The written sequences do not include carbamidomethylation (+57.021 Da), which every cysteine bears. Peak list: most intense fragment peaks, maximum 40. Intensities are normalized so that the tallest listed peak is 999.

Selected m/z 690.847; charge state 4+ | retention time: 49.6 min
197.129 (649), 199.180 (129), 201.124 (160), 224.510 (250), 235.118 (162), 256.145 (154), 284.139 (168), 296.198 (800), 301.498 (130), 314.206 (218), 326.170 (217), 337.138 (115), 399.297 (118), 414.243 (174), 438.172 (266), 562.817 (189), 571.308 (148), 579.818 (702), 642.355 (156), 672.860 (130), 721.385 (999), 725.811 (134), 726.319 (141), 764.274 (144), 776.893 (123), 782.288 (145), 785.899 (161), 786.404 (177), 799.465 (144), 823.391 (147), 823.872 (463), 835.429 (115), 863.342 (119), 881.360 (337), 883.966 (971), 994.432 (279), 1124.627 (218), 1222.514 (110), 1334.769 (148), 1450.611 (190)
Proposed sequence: GHDQPCSVLPVEPWPHAWPRPAAR (very likely)
Mods: only the fixed ones
Intensity explained: 62%
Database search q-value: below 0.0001
Order not shown by the fragments: G1-Q4, P5-S7, P15-R20, P21-R24
Interpreted peaks: 197.129 [int. PV] | 235.118 [int. PH] | 256.145 [int. PW-CO] | 284.139 [int. PW] | 326.170 [int. PVE] | 414.243 [y(4)] | 438.172 [b(4)] | 571.308 [y(10)-NH3²⁺] | 579.818 [y(10)²⁺] | 672.860 [y(11)²⁺] | 721.385 [y(12)²⁺] | 764.274 [b(7)-H2O] | 776.893 [y(13)-H2O²⁺] | 782.288 [b(7)] | 785.899 [y(13)²⁺] | 786.404 [y(13)²⁺ M+1] | 835.429 [y(14)²⁺] | 863.342 [b(8)-H2O] | 881.360 [b(8)] | 883.966 [y(15)²⁺] | 994.432 [b(9)]

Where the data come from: Species of origin: Streptomyces peucetius subsp. caesius. The enzyme used for digestion was trypsin. Acquired on Q Exactive HF with HCD.